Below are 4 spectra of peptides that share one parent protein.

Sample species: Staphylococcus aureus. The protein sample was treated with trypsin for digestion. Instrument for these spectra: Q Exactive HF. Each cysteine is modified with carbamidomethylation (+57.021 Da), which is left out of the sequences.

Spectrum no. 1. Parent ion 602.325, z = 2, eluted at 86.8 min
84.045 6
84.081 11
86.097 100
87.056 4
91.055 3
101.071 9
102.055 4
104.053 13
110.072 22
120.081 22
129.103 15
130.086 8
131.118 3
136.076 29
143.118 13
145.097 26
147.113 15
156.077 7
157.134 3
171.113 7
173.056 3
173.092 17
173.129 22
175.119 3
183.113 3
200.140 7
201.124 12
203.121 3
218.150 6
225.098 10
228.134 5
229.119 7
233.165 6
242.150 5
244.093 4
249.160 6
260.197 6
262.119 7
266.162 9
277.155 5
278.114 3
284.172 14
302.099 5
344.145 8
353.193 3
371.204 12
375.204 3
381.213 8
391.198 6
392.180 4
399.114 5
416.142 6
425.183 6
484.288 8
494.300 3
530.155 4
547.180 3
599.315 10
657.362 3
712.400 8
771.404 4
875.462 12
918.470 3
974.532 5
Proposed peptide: TALFNYLYAK
Chance of being right: 0.99
Fragment annotation:
84.045 6 none
84.081 11 imm. K-NH3
86.097 100 imm. L/I
87.056 4 imm. N
91.055 3 none
101.071 9 none
102.055 4 none
104.053 13 none
110.072 22 none
120.081 22 imm. F
129.103 15 y1-H2O+
130.086 8 y1-NH3+
131.118 3 none
136.076 29 imm. Y
143.118 13 none
145.097 26 a2+
147.113 15 y1+
156.077 7 none
157.134 3 none
171.113 7 none
173.056 3 none
173.092 17 b2+
173.129 22 none
175.119 3 none
183.113 3 none
200.140 7 y2-H2O+
201.124 12 y2-NH3+
203.121 3 none
218.150 6 y2+
225.098 10 none
228.134 5 none
229.119 7 none
233.165 6 none
242.150 5 none
244.093 4 none
249.160 6 int. YL-CO
260.197 6 none
262.119 7 int. FN
266.162 9 none
277.155 5 int. YL
278.114 3 int. NY
284.172 14 none
302.099 5 none
344.145 8 none
353.193 3 none
371.204 12 none
375.204 3 int. LFN
381.213 8 y3+
391.198 6 int. NYL
392.180 4 none
399.114 5 none
416.142 6 none
425.183 6 int. FNY
484.288 8 none
494.300 3 y4+
530.155 4 none
547.180 3 none
599.315 10 none
657.362 3 y5+
712.400 8 none
771.404 4 y6+
875.462 12 none
918.470 3 y7+
974.532 5 none

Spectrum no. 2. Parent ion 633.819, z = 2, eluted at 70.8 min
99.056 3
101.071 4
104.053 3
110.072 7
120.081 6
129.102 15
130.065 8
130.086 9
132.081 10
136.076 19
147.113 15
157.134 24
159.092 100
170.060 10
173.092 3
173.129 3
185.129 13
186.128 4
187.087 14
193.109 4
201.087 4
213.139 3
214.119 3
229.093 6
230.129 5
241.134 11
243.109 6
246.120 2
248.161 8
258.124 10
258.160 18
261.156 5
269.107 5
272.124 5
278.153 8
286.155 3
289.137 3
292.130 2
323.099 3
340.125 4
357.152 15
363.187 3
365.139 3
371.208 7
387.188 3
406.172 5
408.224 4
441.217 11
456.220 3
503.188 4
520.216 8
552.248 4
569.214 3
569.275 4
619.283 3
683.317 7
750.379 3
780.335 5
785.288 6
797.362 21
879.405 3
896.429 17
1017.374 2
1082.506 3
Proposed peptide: LAWVNNQYMK
Chance of being right: 0.99
Fragment annotation:
99.056 3 none
101.071 4 imm. Q
104.053 3 imm. M
110.072 7 none
120.081 6 none
129.102 15 y1-H2O+
130.065 8 none
130.086 9 y1-NH3+
132.081 10 none
136.076 19 imm. Y
147.113 15 y1+
157.134 24 a2+
159.092 100 imm. W
170.060 10 none
173.092 3 none
173.129 3 none
185.129 13 b2+
186.128 4 none
187.087 14 none
193.109 4 none
201.087 4 none
213.139 3 none
214.119 3 int. VN
229.093 6 int. NN
230.129 5 int. AW-CO
241.134 11 none
243.109 6 int. NQ
246.120 2 none
248.161 8 none
258.124 10 int. AW
258.160 18 int. WV-CO
261.156 5 none
269.107 5 none
272.124 5 none
278.153 8 y2+
286.155 3 int. WV
289.137 3 none
292.130 2 int. QY
323.099 3 none
340.125 4 none
357.152 15 int. NNQ
363.187 3 none
365.139 3 none
371.208 7 b3+
387.188 3 none
406.172 5 int. NQY
408.224 4 none
441.217 11 y3+
456.220 3 int. VNNQ
503.188 4 none
520.216 8 int. NNQY
552.248 4 y4-NH3+
569.214 3 none
569.275 4 y4+
619.283 3 none
683.317 7 y5+
750.379 3 none
780.335 5 y6-NH3+
785.288 6 none
797.362 21 y6+
879.405 3 y7-NH3+
896.429 17 y7+
1017.374 2 none
1082.506 3 y8+
Probable co-eluting peptide: HMNADTDYSIAEAAFNK (3+, m/z 633.28): y2+ 261.156, b2+ 269.107, y3+ 408.224, b5+ 569.214, y7+ 750.379, b7+ 785.288

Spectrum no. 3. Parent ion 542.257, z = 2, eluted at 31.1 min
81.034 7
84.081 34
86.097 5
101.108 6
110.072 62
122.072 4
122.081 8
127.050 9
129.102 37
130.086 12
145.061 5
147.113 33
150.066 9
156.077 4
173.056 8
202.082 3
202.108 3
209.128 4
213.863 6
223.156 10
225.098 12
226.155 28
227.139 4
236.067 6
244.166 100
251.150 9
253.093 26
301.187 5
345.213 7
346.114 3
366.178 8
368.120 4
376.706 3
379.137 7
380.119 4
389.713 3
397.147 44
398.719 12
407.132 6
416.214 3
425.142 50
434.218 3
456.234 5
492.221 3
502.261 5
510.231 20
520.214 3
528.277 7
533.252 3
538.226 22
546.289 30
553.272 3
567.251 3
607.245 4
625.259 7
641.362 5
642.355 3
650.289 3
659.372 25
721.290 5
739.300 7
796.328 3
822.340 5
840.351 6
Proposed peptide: GDDHISNTPK
Chance of being right: 0.99
Fragment annotation:
81.034 7 none
84.081 34 imm. K-NH3
86.097 5 imm. L/I
101.108 6 imm. K
110.072 62 imm. H
122.072 4 none
122.081 8 none
127.050 9 none
129.102 37 y1-H2O+
130.086 12 y1-NH3+
145.061 5 a2+
147.113 33 y1+
150.066 9 none
156.077 4 none
173.056 8 b2+
202.082 3 int. SN
202.108 3 none
209.128 4 none
213.863 6 none
223.156 10 int. HI-CO
225.098 12 int. DH-CO
226.155 28 y2-H2O+
227.139 4 y2-NH3+
236.067 6 none
244.166 100 y2+
251.150 9 int. HI
253.093 26 int. DH
301.187 5 none
345.213 7 y3+
346.114 3 none
366.178 8 int. DHI
368.120 4 int. DDH
376.706 3 none
379.137 7 none
380.119 4 none
389.713 3 y7-H2O++
397.147 44 a4+
398.719 12 y7++
407.132 6 b4-H2O+
416.214 3 int. ISNT
425.142 50 b4+
434.218 3 none
456.234 5 y8++
492.221 3 none
502.261 5 none
510.231 20 a5+
520.214 3 b5-H2O+
528.277 7 y5-H2O+
533.252 3 precursor-H2O++
538.226 22 b5+
546.289 30 y5+
553.272 3 none
567.251 3 none
607.245 4 b6-H2O+
625.259 7 b6+
641.362 5 y6-H2O+
642.355 3 none
650.289 3 none
659.372 25 y6+
721.290 5 b7-H2O+
739.300 7 b7+
796.328 3 none
822.340 5 b8-H2O+
840.351 6 b8+

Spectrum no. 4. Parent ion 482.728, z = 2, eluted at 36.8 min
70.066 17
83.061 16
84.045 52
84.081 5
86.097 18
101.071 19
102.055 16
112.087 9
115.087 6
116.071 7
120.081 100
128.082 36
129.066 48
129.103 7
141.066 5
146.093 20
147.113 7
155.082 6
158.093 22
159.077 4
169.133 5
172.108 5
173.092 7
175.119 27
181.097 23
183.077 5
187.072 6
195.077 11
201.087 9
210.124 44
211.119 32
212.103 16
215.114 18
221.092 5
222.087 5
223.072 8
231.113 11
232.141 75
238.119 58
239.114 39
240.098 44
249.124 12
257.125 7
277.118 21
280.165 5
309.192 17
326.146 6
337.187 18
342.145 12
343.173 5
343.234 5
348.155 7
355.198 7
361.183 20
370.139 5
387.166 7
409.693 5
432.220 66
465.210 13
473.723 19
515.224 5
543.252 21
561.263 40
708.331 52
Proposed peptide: QQFEAEGR
Chance of being right: 0.99
Fragment annotation:
70.066 17 none
83.061 16 none
84.045 52 imm. E-H2O
84.081 5 none
86.097 18 none
101.071 19 a1+
102.055 16 imm. E
112.087 9 imm. R-NH3
115.087 6 none
116.071 7 none
120.081 100 imm. F
128.082 36 none
129.066 48 none
129.103 7 none
141.066 5 none
146.093 20 none
147.113 7 none
155.082 6 none
158.093 22 y1-NH3+
159.077 4 int. EG-CO
169.133 5 none
172.108 5 none
173.092 7 int. EA-CO
175.119 27 y1+
181.097 23 none
183.077 5 int. EA-H2O
187.072 6 int. EG
195.077 11 none
201.087 9 int. EA
210.124 44 none
211.119 32 none
212.103 16 none
215.114 18 y2-NH3+
221.092 5 none
222.087 5 none
223.072 8 none
231.113 11 none
232.141 75 y2+
238.119 58 none
239.114 39 b2-H2O+
240.098 44 b2-NH3+
249.124 12 int. FE-CO
257.125 7 b2+
277.118 21 int. FE
280.165 5 none
309.192 17 none
326.146 6 none
337.187 18 none
342.145 12 none
343.173 5 y3-H2O+
343.234 5 none
348.155 7 int. FEA
355.198 7 none
361.183 20 y3+
370.139 5 none
387.166 7 b3-NH3+
409.693 5 y7-H2O++
432.220 66 y4+
465.210 13 none
473.723 19 precursor-H2O++
515.224 5 b4-H2O+
543.252 21 y5-H2O+
561.263 40 y5+
708.331 52 y6+

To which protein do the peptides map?
Glutamate--tRNA ligase (gltX, P67021).

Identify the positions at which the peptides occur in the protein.
TALFNYLYAK (24-33), QQFEAEGR (144-151), GDDHISNTPK (215-224), LAWVNNQYMK (321-330).

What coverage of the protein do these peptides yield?
The peptides cover 38 of the 484 residues, i.e. 8%.